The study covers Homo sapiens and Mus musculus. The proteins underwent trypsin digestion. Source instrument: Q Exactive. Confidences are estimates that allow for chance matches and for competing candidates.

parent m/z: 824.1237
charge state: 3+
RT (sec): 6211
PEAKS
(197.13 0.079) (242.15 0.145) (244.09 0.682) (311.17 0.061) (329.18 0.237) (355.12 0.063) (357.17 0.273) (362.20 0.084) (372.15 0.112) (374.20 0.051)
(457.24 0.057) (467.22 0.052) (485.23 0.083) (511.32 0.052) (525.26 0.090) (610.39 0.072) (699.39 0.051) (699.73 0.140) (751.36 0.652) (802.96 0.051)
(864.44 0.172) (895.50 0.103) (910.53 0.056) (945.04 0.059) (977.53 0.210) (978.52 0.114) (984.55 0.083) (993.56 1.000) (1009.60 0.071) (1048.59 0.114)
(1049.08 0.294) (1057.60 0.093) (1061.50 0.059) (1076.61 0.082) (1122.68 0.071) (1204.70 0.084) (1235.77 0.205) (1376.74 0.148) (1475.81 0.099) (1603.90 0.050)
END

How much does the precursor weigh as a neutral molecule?
The m/z less the proton mass (1.00728), all multiplied by 3, is 2469.349 Da.

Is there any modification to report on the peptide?
None to report.

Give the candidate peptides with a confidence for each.
GGEIQPVSVKVGDKVLLPEYGGTK
How sure: 0.99

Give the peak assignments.
197.13 (int PV); 242.15 (int IQ); 244.09 (b3); 329.18 (a4); 357.17 (b4); 362.20 (y4); 457.24 (a5); 467.22 (b5-H2O); 485.23 (b5); 525.26 (y5); 610.39 (int PVSVKV); 751.36 (y7); 864.44 (y8); 895.50 (y17²⁺); 945.04 (y18²⁺); 977.53 (y9); 978.52 (b10-NH3); 984.55 (y19-H2O²⁺); 993.56 (y19²⁺); 1048.59 (y20-H2O²⁺); 1049.08 (y20-NH3²⁺); 1057.60 (y20²⁺); 1076.61 (y10); 1204.70 (y11); 1376.74 (y13); 1475.81 (y14); 1603.90 (y15)

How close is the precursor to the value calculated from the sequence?
The mass error is +0.6 ppm, as the calculated m/z is 824.1232.

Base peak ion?
Assignment for m/z 993.56: y19²⁺, i.e. the last 19 residues (PVSVKVGDKVLLPEYGGTK), charge 2+.

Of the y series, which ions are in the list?
y4, y5, y7, y8, y9, y10, y11, y13, y14, y15, y17, y18, y19 and y20.